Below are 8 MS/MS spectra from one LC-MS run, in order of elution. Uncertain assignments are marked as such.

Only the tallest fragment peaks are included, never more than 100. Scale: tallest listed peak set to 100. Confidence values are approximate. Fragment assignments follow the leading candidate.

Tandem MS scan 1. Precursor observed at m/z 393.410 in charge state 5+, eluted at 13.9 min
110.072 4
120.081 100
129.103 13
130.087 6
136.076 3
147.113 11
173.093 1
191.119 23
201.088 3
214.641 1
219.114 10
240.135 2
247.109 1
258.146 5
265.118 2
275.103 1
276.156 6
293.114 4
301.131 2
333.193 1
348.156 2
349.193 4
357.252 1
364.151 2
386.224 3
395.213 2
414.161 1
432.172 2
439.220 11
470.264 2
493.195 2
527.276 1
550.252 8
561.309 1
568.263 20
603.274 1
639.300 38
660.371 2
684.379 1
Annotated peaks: nothing assigned
Rank 1: no peptide assigned

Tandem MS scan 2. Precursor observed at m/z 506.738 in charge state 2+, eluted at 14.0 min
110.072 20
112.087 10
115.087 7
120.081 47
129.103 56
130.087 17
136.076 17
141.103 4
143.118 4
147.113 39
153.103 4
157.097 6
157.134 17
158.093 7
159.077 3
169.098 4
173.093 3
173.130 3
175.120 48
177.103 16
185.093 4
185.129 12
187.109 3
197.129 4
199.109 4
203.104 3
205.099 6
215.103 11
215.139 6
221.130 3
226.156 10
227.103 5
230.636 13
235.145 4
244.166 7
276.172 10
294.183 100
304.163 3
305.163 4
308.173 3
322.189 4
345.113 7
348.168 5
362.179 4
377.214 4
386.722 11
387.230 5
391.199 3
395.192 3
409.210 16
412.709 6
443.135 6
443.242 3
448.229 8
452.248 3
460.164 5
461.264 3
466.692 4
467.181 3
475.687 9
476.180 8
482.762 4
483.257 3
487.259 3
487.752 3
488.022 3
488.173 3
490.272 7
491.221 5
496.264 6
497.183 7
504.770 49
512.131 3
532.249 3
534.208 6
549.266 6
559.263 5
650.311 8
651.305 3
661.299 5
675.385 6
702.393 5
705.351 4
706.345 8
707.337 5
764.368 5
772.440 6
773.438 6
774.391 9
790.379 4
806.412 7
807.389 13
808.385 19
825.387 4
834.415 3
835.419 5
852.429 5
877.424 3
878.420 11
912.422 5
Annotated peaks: 175.120 [y1 +R], 276.172 [y2 +T], 377.214 [y3 +T], 549.266 [y5 +GD], 650.311 [y6 +T], 808.385 [y8 +GT], 205.099 [b2 +GF], 158.093 [y1-NH3], 532.249 [y5-NH3], 790.379 [y8-H2O], 177.103 [a2], 112.087 [immonium R-NH3], 120.081 [immonium F]
Rank 1: GFGTTGDTTR
Assignment confidence: 75%

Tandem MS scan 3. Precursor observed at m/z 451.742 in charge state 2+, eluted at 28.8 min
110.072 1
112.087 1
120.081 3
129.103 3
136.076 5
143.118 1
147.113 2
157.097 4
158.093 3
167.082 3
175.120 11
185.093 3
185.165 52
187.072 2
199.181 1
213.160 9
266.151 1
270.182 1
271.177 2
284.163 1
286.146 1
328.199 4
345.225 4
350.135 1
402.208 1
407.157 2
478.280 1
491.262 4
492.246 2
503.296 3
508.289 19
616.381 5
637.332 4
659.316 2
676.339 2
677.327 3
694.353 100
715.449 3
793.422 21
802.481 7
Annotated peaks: 175.120 [y1 +R], 345.225 [y3 +GI], 503.296 [y5 +SA], 616.381 [y6 +I], 158.093 [y1-NH3], 271.177 [y2-NH3], 328.199 [y3-NH3], 112.087 [immonium R-NH3]
Rank 1: (+42.01)-M(+15.99)PISAGIR
Assignment confidence: 80%

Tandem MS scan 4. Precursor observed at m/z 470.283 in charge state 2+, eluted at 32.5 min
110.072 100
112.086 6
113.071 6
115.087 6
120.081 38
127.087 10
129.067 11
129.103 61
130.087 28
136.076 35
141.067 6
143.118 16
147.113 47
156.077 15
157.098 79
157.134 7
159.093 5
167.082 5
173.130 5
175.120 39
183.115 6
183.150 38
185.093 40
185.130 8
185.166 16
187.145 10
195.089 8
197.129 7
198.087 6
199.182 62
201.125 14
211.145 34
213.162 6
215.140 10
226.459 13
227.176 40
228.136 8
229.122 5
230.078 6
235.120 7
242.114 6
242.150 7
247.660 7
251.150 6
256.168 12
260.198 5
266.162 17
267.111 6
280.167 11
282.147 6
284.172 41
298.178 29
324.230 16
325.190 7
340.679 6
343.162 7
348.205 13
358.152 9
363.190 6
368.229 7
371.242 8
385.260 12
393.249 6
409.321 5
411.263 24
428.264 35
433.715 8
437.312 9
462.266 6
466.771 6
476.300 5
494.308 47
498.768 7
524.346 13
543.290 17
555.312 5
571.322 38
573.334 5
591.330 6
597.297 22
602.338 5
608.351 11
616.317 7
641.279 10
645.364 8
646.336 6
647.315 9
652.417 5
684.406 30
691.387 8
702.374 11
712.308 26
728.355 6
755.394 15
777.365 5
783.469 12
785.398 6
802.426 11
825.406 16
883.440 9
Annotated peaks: 175.120 [y1 +R], 385.260 [y3 +PI], 571.322 [y5 +GE], 684.406 [y6 +L], 783.469 [y7 +V], 157.098 [b2 +GV], 256.168 [b3 +V], 555.312 [b6 +LGE], 368.229 [y3-NH3], 129.103 [a2], 112.086 [immonium R-NH3]
Rank 1: GVVLGEPIR
Assignment confidence: 60%
Further peaks fit a co-eluting peptide: SPLLLQM(+15.99)NPIHK (3+, m/z 469.60): 147.113 [y1], 185.093 [b2], 284.172 [y2], 298.178 [b3], 411.263 [b4], 494.308 [y4], 524.346 [b5], 608.351 [y5], 755.394 [y6]

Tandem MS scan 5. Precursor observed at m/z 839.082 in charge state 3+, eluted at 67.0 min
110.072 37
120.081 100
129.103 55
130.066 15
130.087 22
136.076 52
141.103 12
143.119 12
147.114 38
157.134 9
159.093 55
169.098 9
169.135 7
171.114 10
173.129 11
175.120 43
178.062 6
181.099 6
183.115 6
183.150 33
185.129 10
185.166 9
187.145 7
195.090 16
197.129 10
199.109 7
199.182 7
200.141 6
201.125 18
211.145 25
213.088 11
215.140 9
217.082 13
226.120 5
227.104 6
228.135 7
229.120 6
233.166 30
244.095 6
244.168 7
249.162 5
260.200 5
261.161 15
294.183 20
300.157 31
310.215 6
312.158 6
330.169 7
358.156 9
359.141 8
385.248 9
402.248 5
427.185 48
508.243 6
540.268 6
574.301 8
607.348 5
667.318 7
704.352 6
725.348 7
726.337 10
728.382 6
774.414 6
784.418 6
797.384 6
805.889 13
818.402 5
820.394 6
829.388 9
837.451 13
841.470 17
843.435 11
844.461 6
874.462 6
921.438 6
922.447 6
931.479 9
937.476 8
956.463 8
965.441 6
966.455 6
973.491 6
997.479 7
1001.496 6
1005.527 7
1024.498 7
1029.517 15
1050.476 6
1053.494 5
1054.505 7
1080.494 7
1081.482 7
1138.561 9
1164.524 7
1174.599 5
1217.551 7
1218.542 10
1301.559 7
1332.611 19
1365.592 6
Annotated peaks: 175.120 [y1 +R], 508.243 [y4 +AMM], 921.438 [y8], 1050.476 [y9 +E], 1164.524 [y10 +N], 1332.611 [y12 +PA], 1001.496 [y19(2+)], 217.082 [b2 +SE], 330.169 [b3 +I], 1217.551 [y11-H2O], 1218.542 [y11-NH3], 312.158 [b3-H2O], 922.447 [y8 M+1]
Rank 1: SEILASLNNAGLPANEDNAIAMMR
Assignment confidence: 80%

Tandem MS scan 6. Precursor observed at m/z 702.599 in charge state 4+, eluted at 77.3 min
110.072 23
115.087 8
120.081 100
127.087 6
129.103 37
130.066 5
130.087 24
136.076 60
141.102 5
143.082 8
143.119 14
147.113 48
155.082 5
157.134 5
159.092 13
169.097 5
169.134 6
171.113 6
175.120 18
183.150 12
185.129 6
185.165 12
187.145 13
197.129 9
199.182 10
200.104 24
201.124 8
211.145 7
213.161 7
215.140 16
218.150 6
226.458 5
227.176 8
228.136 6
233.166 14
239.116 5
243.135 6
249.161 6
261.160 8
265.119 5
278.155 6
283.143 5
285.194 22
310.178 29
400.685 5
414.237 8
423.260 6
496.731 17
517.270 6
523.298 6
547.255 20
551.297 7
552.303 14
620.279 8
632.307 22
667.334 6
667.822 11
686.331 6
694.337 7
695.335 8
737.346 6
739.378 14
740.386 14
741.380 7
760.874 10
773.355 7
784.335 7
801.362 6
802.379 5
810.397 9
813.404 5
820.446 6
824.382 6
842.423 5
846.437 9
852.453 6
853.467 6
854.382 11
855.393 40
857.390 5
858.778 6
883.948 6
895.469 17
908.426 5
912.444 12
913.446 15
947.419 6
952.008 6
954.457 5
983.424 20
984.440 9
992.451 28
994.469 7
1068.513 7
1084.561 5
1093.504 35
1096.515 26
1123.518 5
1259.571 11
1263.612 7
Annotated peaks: nothing assigned
Rank 1: unknown

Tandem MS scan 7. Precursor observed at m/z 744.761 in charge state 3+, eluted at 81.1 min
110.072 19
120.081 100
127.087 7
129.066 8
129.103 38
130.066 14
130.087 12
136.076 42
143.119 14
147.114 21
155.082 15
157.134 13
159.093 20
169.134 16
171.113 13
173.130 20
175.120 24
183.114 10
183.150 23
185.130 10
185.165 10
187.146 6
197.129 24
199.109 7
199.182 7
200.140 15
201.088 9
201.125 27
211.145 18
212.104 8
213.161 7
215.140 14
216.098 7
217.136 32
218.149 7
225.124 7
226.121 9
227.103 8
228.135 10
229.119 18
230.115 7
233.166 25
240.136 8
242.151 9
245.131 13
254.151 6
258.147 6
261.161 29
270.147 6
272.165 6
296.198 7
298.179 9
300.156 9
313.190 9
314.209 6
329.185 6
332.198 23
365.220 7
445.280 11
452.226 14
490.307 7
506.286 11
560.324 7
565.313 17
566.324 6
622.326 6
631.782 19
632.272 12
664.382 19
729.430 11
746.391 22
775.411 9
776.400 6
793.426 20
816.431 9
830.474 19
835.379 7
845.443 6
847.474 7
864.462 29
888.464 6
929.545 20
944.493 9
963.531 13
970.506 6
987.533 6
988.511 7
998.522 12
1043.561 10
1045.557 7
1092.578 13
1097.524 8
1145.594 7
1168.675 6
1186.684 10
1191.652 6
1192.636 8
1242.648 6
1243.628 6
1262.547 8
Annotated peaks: 147.114 [y1 +K], 218.149 [y2 +A], 445.280 [y4 +LN], 729.430 [y7 +NAV], 365.220 [y7(2+)], 830.474 [y8 +T], 929.545 [y9 +V], 1186.684 [y12 +GTV], 261.161 [b2 +LF], 332.198 [b3 +A], 129.103 [y1-H2O], 130.087 [y1-NH3], 200.140 [y2-H2O], 201.125 [y2-NH3], 1168.675 [y12-H2O], 816.431 [b9-H2O], 233.166 [a2], 212.104 [internal-GTA-H2O], 228.135 [internal-AVG], 230.115 [internal-GTA], 240.136 [internal-VGT-H2O], 258.147 [internal-VGT], 329.185 [internal-AVGT], 120.081 [immonium F]
Rank 1: LFAVGTASSLVGTVVTNAVLNAK
Assignment confidence: 90%
Further peaks fit a co-eluting peptide: LAQLFDQAGVVEVAEVIYNR (3+, m/z 745.40): 175.120 [y1], 185.130 [b2], 313.190 [b3], 452.226 [y3], 565.313 [y4], 664.382 [y5], 793.426 [y6], 864.462 [y7], 944.493 [b9], 963.531 [y8], 1043.561 [b10], 1092.578 [y9]

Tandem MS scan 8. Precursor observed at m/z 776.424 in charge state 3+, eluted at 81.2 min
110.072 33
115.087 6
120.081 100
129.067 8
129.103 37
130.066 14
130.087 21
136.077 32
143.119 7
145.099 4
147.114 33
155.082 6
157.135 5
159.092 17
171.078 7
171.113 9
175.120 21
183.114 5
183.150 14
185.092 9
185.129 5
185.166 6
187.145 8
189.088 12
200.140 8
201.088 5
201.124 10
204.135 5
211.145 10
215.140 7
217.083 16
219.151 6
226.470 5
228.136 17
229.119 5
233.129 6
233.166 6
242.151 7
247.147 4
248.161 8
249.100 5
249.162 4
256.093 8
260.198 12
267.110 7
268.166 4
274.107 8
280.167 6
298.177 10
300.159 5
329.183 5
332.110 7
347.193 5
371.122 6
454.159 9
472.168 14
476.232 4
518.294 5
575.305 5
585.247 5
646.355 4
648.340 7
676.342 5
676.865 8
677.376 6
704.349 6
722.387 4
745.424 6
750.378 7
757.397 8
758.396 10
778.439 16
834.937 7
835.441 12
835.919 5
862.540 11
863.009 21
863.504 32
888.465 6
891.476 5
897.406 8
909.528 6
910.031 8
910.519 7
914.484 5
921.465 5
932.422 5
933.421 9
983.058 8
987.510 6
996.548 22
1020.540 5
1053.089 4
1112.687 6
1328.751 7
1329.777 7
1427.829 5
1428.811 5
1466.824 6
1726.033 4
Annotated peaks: 147.114 [y1 +K], 260.198 [y2 +I], 187.145 [y3(2+) +L], 862.540 [y8], 1112.687 [y10 +HI], 1328.751 [y12 +TD], 1427.829 [y13 +V], 863.009 [y16(2+) +PSI], 217.083 [b2 +TD], 332.110 [b3 +D], 129.103 [y1-H2O], 130.087 [y1-NH3], 371.122 [b4-H2O], 472.168 [b5-H2O], 189.088 [a2], 256.093 [internal-DGT-H2O], 274.107 [internal-DGT], 280.167 [internal-IPS-H2O], 298.177 [internal-IPS], 110.072 [immonium H], 136.077 [immonium Y], 863.504 [y16(2+) M+1]
Rank 1: TDDGTIPSIVTDHIGVYLGLIK
Assignment confidence: 90%

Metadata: Proteolytic enzyme: trypsin. Fragmentation by HCD.